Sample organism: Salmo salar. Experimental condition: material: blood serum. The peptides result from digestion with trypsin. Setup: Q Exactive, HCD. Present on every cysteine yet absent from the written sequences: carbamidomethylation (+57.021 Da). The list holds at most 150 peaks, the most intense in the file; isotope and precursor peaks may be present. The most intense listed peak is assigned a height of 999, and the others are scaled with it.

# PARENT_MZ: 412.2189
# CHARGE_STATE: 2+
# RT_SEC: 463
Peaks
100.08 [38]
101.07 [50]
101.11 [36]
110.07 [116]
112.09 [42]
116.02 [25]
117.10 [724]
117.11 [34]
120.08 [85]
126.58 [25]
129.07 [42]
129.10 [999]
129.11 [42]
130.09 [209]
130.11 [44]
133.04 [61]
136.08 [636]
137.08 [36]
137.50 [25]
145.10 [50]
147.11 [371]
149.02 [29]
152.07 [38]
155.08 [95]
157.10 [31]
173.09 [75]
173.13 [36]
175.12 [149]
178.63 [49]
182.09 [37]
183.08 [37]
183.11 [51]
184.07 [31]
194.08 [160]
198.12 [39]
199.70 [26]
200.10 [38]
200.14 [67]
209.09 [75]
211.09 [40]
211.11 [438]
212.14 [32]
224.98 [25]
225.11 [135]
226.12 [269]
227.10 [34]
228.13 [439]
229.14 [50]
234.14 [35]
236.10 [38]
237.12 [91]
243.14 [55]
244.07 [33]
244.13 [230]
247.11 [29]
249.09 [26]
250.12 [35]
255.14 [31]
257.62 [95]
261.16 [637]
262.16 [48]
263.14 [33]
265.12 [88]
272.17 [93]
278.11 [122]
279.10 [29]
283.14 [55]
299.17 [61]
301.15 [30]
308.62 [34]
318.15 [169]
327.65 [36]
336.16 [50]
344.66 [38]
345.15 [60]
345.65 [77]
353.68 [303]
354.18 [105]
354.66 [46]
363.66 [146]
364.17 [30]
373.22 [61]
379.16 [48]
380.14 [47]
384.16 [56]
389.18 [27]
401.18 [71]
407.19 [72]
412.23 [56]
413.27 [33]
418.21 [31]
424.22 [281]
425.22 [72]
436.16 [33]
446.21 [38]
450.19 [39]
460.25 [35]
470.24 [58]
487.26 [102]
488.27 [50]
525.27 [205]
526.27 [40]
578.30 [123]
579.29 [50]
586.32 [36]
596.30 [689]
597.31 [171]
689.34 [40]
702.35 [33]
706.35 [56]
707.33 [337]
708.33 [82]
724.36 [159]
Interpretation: VQATYNK
Match confidence: 0.99
Modified residues: none
Formula: C36H58N10O12
Calculated mass: 822.4236 Da
Matched intensity: 62%
Bonds covered: 6 of 6
Fragment ions:
101.07 → imm Q
101.11 → imm K
129.10 → y_1-H2O
130.09 → y_1-NH3
130.11 → y_1-H2O+i
136.08 → imm Y
137.08 → imm Y+i
145.10 → int. AT-CO
147.11 → y_1
155.08 → int. AT-H2O
173.09 → int. AT
200.10 → int. QA
200.14 → a_2
211.11 → b_2-NH3
228.13 → b_2
229.14 → b_2+i
237.12 → int. TY-CO
243.14 → y_2-H2O
244.13 → y_2-NH3
247.11 → int. TY-H2O
250.12 → int. YN-CO
261.16 → y_2
262.16 → y_2+i
263.14 → y_4(2+)
265.12 → int. TY
278.11 → int. YN
283.14 → int. QAT-H2O
299.17 → b_3
301.15 → int. QAT
353.68 → y_6-H2O(2+)
379.16 → int. TYN
407.19 → y_3-NH3
424.22 → y_3
425.22 → y_3+i
525.27 → y_4
578.30 → y_5-H2O
596.30 → y_5
597.31 → y_5+i
706.35 → y_6-H2O
707.33 → y_6-NH3
708.33 → y_6-NH3+i
724.36 → y_6